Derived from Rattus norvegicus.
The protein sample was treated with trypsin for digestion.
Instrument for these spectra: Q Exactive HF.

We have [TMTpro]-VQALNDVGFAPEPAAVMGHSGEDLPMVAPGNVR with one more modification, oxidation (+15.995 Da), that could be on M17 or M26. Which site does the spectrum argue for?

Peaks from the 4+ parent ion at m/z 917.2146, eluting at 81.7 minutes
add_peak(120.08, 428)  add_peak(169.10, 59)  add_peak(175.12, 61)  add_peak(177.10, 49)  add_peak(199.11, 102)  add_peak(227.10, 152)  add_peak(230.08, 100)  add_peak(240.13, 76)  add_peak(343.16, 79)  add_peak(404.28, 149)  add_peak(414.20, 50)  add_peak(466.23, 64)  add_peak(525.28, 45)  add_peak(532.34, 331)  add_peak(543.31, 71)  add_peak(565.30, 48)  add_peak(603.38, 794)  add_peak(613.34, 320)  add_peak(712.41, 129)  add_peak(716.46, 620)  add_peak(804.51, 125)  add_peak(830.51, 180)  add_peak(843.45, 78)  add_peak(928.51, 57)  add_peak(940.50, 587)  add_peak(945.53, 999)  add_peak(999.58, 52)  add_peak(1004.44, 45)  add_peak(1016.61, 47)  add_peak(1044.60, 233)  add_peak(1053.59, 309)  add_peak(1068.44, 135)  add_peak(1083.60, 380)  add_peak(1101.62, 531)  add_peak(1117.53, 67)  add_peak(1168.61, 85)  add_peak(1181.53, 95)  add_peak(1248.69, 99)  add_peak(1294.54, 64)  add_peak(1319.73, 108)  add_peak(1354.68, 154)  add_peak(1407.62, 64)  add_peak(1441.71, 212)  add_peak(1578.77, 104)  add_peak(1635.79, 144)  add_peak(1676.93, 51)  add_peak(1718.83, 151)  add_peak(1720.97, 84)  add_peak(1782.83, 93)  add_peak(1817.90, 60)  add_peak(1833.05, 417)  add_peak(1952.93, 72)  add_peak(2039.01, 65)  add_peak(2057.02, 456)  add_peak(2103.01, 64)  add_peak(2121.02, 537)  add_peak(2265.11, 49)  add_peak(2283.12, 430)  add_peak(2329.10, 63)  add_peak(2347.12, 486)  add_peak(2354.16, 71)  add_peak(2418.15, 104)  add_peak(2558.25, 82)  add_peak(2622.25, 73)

M17 is the site: [TMTpro]-VQALNDVGFAPEPAAVM[Oxidation]GHSGEDLPMVAPGNVR. Ion evidence (y9 at 940.50, y10 at 1053.59 and y14 at 1441.71) fits M17, not M26.

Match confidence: high
Marked peaks:
120.08 → imm F
169.10 → internal AP
175.12 → y1
199.11 → internal PE-28
227.10 → internal PE
230.08 → internal ND
240.13 → internal PAA
343.16 → internal LND
404.28 → b1
414.20 → internal ALND
466.23 → internal PEPAA
525.28 → y5-17
532.34 → b2
565.30 → internal PEPAAV
603.38 → b3
613.34 → y6
712.41 → y7
716.46 → b4
830.51 → b5
843.45 → y8
928.51 → b6-17
940.50 → y9
945.53 → b6
1016.61 → a7
1044.60 → b7
1053.59 → y10
1101.62 → b8
1168.61 → y11
1248.69 → b9
1319.73 → b10
1354.68 → y13
1441.71 → y14
1578.77 → y15
1635.79 → y16
1718.83 → y17-64
1782.83 → y17
1817.90 → y18-64
1952.93 → y19
2057.02 → y21-64
2103.01 → y21-18
2121.02 → y21
2283.12 → y23-64
2329.10 → y23-18
2347.12 → y23
2354.16 → y24-64
2418.15 → y24
2558.25 → y26-64
2622.25 → y26